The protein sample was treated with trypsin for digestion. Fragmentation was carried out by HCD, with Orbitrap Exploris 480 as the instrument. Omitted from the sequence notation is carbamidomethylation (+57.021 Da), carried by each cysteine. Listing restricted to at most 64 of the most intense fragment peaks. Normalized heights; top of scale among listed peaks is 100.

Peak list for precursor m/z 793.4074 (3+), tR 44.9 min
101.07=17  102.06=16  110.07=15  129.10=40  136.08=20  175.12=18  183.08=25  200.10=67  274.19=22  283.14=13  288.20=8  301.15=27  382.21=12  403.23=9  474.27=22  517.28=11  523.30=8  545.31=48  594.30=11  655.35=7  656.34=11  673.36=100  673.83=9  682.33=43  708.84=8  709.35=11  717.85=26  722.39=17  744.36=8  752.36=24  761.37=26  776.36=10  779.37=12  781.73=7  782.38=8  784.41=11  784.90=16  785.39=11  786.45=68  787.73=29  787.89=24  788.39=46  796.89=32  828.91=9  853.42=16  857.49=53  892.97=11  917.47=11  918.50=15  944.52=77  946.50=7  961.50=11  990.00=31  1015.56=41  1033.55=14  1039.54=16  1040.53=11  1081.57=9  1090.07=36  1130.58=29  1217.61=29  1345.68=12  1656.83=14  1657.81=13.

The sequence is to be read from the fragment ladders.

The precursor at m/z 793.4074 with charge 3+ has a neutral mass of 2377.200 Da.

Stepping through the y ions from the C-terminus, beginning from water plus a proton (19.018):
y1 175.12: +156.10 = R
y2 274.19: +99.07 = V
y3 403.23: +129.04 = E
y4 474.27: +71.04 = A
y5 545.31: +71.04 = A
y6 673.36: +128.05 = Q
y7 786.45: +113.09 = L/I
y8 857.49: +71.04 = A
y9 944.52: +87.03 = S
y10 1015.56: +71.04 = A
y11 1130.58: +115.02 = D
y12 1217.61: +87.03 = S
y13 1345.68: +128.07 = Q
y ion 1656.83: +311.15 = a gap, not read here
Between the last y ion and the whole peptide (MH+): 721.38 = a gap, not read here

Starting from a proton (1.007), the b series reads from the N-terminus:
b2 200.10: +199.09 = a gap that fits A + Q (order open)
b3 301.15: +101.05 = T
b ion 594.30: +293.15 = a gap that fits H + R (order open)
b ion 722.39: +128.09 = K
b ion 1033.55: +311.16 = a gap, not read here

Putting the steps together: [199.09]T[293.15]K[311.16]QSDASALQAAEVR. This is not a full sequence. I and L are not distinguished.

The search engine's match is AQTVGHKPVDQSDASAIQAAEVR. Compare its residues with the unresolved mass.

AQ accounts for the 199.09 gap (calc. 199.096).
VGH accounts for the 293.15 gap (calc. 293.149).
PVD accounts for the 311.16 gap (calc. 311.148).
Its calculated mass is 2377.199 Da, and the precursor gives 2377.200.

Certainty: 99%
Fragment assignments:
| m/z | ion |
|---|---|
| 101.07 | immonium Q |
| 102.06 | immonium E |
| 110.07 | immonium H |
| 175.12 | y1 |
| 183.08 | b2-NH3 |
| 200.10 | b2 |
| 274.19 | y2 |
| 283.14 | b3-H2O |
| 301.15 | b3 |
| 382.21 | b4-H2O |
| 403.23 | y3 |
| 474.27 | y4 |
| 517.28 | b10 2+ |
| 545.31 | y5 |
| 594.30 | b6 |
| 655.35 | y6-H2O |
| 656.34 | y6-NH3 |
| 673.36 | y6 |
| 673.83 | b13-NH3 2+ |
| 682.33 | b13 2+ |
| 708.84 | b14-H2O 2+ |
| 709.35 | b14-NH3 2+ |
| 717.85 | b14 2+ |
| 722.39 | b7 |
| 752.36 | b15-H2O 2+ |
| 761.37 | b15 2+ |
| 786.45 | y7 |
| 787.73 | precursor-NH3 3+ |
| 787.89 | b16-H2O 2+ |
| 788.39 | b16-NH3 2+ |
| 796.89 | b16 2+ |
| 828.91 | y16 2+ |
| 853.42 | b17 2+ |
| 857.49 | y8 |
| 892.97 | y17 2+ |
| 917.47 | b18 2+ |
| 944.52 | y9 |
| 961.50 | y18 2+ |
| 990.00 | y19 2+ |
| 1015.56 | y10 |
| 1033.55 | b10 |
| 1039.54 | y20 2+ |
| 1090.07 | y21 2+ |
| 1130.58 | y11 |
| 1217.61 | y12 |
| 1345.68 | y13 |
| 1656.83 | y16 |